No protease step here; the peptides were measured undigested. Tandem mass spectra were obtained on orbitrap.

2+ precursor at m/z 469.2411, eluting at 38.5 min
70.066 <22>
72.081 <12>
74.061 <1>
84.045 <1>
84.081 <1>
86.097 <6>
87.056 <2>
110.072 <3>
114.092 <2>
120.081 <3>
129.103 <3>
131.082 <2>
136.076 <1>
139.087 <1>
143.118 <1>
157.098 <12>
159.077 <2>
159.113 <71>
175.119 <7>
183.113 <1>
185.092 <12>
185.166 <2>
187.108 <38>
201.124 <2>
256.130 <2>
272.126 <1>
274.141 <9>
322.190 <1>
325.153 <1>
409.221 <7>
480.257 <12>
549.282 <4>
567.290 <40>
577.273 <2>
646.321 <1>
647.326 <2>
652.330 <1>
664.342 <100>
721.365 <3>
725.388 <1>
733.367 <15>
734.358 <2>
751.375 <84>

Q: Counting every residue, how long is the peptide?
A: Residues: 9.

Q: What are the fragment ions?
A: [(175.12, "y1"), (322.19, "y2"), (409.22, "y3"), (480.26, "y4"), (567.29, "y5"), (664.34, "y6"), (751.38, "y7"), (187.11, "b2"), (274.14, "b3"), (549.28, "y5-H2O"), (733.37, "y7-H2O"), (256.13, "b3-H2O"), (159.11, "a2"), (131.08, "internal SA-CO"), (157.10, "internal SP-CO"), (159.08, "internal SA"), (185.09, "internal SP"), (272.13, "internal SPS"), (70.07, "Imm-P"), (72.08, "Imm-V"), (120.08, "Imm-F")]

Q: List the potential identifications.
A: {"SVSPSASFR": 0.99}